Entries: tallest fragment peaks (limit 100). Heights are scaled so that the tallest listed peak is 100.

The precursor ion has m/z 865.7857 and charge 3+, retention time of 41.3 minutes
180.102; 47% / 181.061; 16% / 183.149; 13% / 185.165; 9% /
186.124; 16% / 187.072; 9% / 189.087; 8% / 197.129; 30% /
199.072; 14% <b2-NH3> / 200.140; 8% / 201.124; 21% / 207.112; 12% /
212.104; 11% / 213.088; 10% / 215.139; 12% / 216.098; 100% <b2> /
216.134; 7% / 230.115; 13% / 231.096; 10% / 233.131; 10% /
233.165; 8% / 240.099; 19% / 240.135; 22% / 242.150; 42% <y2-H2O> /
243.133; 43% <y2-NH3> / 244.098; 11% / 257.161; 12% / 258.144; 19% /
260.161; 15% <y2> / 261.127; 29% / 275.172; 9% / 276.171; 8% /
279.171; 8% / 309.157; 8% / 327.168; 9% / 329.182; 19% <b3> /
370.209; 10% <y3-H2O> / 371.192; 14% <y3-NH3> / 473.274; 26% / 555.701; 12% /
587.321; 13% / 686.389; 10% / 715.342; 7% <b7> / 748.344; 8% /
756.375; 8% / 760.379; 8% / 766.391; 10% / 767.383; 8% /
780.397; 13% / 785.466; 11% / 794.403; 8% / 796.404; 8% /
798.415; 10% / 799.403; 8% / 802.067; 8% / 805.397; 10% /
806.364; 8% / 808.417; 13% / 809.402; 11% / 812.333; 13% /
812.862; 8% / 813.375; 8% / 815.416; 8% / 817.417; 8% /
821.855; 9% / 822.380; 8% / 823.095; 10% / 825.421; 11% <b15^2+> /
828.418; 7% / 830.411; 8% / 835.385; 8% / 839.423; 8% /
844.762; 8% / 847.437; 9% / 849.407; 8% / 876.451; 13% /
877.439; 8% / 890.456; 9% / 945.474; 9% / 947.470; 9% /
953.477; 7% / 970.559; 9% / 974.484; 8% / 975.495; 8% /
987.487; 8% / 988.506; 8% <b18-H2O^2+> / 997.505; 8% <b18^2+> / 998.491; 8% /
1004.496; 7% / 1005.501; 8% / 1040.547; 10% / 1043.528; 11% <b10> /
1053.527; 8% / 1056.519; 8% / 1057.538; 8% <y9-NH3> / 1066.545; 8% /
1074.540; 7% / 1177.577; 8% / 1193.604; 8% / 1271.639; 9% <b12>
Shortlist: {"SQLSNNAKEAVEHLQKSELTQQL": "90%"}
Formula: C109H183N33O40 | Precursor error: +2.0 ppm | From protein: Apolipoprotein A-IV (APOA4, P06727) | Protein's organism: Homo sapiens

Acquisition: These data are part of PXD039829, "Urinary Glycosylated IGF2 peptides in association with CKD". Origin (species): Homo sapiens. Urine from two healthy volunteers and eight chronic kidney disease patients was analysed by CE-MS/MS to identify naturally occurring O-linked glycopeptides, mainly from IGF2. The design is a small discovery set, with associations tested in a separate large urinary peptide database. Sample conditions: material: urine; method: CE-MS/MS, Orbitrap Velos, positive mode, HCD. Enzyme: none (no digestion step).